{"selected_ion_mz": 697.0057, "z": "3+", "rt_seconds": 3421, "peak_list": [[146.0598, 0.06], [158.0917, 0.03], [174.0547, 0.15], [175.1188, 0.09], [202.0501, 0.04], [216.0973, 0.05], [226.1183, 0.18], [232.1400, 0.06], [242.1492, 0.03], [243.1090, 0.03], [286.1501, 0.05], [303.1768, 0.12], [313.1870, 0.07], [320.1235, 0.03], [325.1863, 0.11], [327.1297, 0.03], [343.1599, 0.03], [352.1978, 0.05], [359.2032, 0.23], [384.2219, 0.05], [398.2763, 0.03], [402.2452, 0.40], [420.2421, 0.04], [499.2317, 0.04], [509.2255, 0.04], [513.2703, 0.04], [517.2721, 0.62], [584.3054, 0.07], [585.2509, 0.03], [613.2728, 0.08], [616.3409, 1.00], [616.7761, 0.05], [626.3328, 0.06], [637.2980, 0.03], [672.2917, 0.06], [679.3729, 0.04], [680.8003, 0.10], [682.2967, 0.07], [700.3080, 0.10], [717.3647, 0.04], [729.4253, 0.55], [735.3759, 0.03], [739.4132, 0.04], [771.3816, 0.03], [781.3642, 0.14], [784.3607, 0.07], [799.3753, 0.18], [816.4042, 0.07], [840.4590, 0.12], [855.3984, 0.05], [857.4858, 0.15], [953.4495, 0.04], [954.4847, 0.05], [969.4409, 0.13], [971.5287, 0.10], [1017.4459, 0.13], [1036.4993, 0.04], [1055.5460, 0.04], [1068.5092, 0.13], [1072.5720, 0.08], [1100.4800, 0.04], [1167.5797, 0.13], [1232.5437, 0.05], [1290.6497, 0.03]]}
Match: LTHM(+15.99)NSVW(+31.99)TNQLVDVAGR
P(correct): 90%
Formula: C88H141N27O30S | Calculated monoisotopic mass: 2088.0058 Da | Precursor mass error: -5.1 ppm | Matched intensity: 71% | Bond coverage: 15 of 17 | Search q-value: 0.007 | Order not shown by the fragments: L1-H3
Annotated peaks: 158.09 y1-NH3 | 175.12 y1 | 216.10 internal-TN | 232.14 y2 | 242.15 internal-QL | 243.11 internal-NQ | 286.15 y3-NH3 | 303.18 y3 | 320.12 internal-W(+31.99)T | 343.16 internal-DVAG | 352.20 b3 | 402.25 y4 | 420.24 y8-H2O^2 | 499.23 b4 | 509.23 b8^2 | 517.27 y5 | 613.27 b5 | 616.34 y6 | 616.78 b10^2 | 672.29 b11-NH3^2 | 680.80 b11^2 | 682.30 b6-H2O | 700.31 b6 | 729.43 y7 | 735.38 b7-CH4SO | 771.38 a7 | 781.36 b7-H2O | 799.38 b7 | 840.46 y8-NH3 | 857.49 y8 | 953.45 b8-CH4SO | 971.53 y9 | 1017.45 b8 | 1055.55 y10-NH3 | 1072.57 y10 | 1100.48 b9-H2O | 1232.54 b10 | 1290.65 y11

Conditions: Origin (species): Segatella baroniae B14. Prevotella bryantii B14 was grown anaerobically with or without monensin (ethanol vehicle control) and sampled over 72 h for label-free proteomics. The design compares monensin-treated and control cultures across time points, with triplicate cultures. Conditions of this sample: strain: B14; material: cells; medium: M2-B. Peptides were produced with trypsin as the protease. Recorded with HCD fragmentation (instrument: Q Exactive HF).